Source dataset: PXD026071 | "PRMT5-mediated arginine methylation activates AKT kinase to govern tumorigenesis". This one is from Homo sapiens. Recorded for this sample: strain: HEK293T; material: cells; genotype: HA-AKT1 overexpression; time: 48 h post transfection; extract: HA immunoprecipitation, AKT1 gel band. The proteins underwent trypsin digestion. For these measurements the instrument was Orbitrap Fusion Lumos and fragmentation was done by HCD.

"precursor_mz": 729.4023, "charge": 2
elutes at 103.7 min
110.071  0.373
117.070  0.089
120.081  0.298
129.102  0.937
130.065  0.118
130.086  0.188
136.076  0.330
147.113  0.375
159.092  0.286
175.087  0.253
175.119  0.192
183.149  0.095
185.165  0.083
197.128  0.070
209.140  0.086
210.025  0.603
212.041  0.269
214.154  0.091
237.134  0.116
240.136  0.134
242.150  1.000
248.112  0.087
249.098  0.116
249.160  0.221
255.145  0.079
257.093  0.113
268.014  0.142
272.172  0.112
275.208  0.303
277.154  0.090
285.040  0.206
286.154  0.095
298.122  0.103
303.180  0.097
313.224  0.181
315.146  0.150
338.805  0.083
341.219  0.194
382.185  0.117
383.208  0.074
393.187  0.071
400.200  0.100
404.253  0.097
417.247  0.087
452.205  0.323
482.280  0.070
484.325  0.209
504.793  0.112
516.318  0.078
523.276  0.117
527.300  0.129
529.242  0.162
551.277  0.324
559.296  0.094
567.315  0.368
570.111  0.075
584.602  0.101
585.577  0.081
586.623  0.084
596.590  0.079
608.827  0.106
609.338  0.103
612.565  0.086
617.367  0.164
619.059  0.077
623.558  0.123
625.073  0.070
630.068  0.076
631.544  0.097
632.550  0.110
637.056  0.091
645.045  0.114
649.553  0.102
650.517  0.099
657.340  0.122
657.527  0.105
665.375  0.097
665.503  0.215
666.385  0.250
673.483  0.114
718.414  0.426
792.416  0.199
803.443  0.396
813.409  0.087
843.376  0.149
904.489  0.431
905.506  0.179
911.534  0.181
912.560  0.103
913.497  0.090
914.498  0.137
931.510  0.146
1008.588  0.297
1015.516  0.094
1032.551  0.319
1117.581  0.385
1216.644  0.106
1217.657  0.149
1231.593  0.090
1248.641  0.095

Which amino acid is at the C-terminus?
The residue is lysine (K).

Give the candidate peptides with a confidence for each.
AGIVWQHVYEKK 99%

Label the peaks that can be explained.
* 110.071 = imm. H
* 129.102 = y1-H2O+
* 130.086 = y1-NH3+
* 136.076 = imm. Y
* 147.113 = y1+
* 159.092 = imm. W
* 214.154 = a3+
* 242.150 = b3+
* 275.208 = y2+
* 313.224 = a4+
* 341.219 = b4+
* 400.200 = internal HVY
* 404.253 = y3+
* 452.205 = internal WQH
* 527.300 = b5+
* 529.242 = internal HVYE
* 551.277 = internal VWQH
* 559.296 = y8++
* 567.315 = y4+
* 608.827 = y9++
* 665.375 = y10++
* 666.385 = y5+
* 792.416 = b7+
* 803.443 = y6+
* 913.497 = y7-H2O+
* 931.510 = y7+
* 1117.581 = y8+
* 1216.644 = y9+
* 1217.657 = y9+ isotope

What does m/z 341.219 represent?
You are looking at b4+ at m/z 341.219, which corresponds to the first 4 residues (AGIV), charge 1+.

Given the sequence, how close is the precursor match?
Calc. m/z 729.3986, error +5.0 ppm.

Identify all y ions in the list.
y1, y2, y3, y4, y5, y6, y7, y8, y9 and y10.

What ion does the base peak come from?
m/z 242.150 is labelled b3+, which refers to the first 3 residues (AGI), charge 1+.